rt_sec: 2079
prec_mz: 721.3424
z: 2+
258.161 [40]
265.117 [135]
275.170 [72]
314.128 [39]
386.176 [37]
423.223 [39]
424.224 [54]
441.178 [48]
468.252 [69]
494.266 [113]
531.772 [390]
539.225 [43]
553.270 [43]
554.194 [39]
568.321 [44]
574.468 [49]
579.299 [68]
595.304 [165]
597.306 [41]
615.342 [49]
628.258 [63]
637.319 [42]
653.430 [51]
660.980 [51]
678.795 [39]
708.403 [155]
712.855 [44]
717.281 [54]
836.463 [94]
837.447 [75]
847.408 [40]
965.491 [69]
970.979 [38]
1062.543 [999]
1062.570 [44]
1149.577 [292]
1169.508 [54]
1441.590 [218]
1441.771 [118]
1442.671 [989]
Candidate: EYSPEQLTAFEK
Chance of being right: 99%
PTMs: none | Chemical formula: C65H96N14O23 | Error: -4.9 ppm | Organism: Caulobacter vibrioides | Measured neutral mass: 1440.670 Da
Fragment ions:
- a2, 265.117
- y3, 423.223
- y4, 494.266
- y9(2+), 531.772
- y5, 595.304
- y6, 708.403
- b6-17, 717.281
- y7, 836.463
- y8, 965.491
- y9, 1062.543
- y10, 1149.577

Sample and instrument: The sample analysed here came from Caulobacter vibrioides NA1000. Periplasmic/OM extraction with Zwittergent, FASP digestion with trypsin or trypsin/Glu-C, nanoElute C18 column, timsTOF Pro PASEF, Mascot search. Experimental condition: strain: NA1000; medium: PYE. Digestion protease: trypsin. Measured on timsTOF Pro.